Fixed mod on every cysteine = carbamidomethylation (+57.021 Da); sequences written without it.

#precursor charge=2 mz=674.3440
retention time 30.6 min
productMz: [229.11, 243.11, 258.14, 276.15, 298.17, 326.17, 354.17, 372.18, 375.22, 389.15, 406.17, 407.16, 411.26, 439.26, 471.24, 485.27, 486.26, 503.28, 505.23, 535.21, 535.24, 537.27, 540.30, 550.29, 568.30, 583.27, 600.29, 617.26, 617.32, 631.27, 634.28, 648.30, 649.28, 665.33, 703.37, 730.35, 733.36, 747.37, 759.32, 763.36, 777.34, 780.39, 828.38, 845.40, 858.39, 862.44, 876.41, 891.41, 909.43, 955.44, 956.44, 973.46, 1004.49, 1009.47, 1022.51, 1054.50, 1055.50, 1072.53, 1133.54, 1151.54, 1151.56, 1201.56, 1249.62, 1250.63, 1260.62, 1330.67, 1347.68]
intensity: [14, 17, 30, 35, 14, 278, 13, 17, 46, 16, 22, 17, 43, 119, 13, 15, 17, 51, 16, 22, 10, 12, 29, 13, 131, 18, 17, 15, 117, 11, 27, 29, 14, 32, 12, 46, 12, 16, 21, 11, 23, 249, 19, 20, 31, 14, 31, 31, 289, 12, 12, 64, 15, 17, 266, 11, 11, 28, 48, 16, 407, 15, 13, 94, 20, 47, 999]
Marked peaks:
int(NQ): 243.11
y2-H2O: 258.14
y2: 276.15
a3: 298.17
b3: 326.17
int(ELE-H2O): 354.17
int(ELE): 372.18
y3: 375.22
int(EYN-H2O): 389.15
int(YNQ): 406.17
int(EYN): 407.16
a4: 411.26
b4: 439.26
int(VELE): 471.24
y4-H2O: 485.27
y4-NH3: 486.26
y4: 503.28
int(EYNQ): 535.21
int(ELEY): 535.24
a5: 540.30
b5-H2O: 550.29
b5: 568.30
y5-NH3: 600.29
y5: 617.32
parent-H2O++: 665.33
y6-NH3: 763.36
y6: 780.39
b7-NH3: 828.38
b7: 845.40
y7-H2O: 891.41
y7: 909.43
b8-NH3: 956.44
b8: 973.46
y8: 1022.51
b9-NH3: 1055.50
b9: 1072.53
y9-H2O: 1133.54
y9: 1151.56
b10: 1201.56
y10: 1250.63
parent: 1347.68
First choice: PVELEYNQVEK, probability 0.99
Modifications: none; Molecular formula: C60H94N14O21; Calculated monoisotopic mass: 1346.6718 Da; Precursor error: +1.2 ppm; Explained intensity: 88%; Bond coverage: 10 of 10; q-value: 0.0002; Protein match: Transcription termination/antitermination protein NusG (nusG, A0A0H3CCY8); Residues: 173-183; Neutral mass: 1346.673 Da; Cleavage: one end was not made by the enzyme

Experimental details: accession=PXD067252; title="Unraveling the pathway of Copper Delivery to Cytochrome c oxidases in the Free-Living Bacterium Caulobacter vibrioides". Organism: Caulobacter vibrioides NA1000. Conditions of this sample: strain: NA1000; material: whole cells. The sample was digested using trypsin. Measured on timsTOF Pro.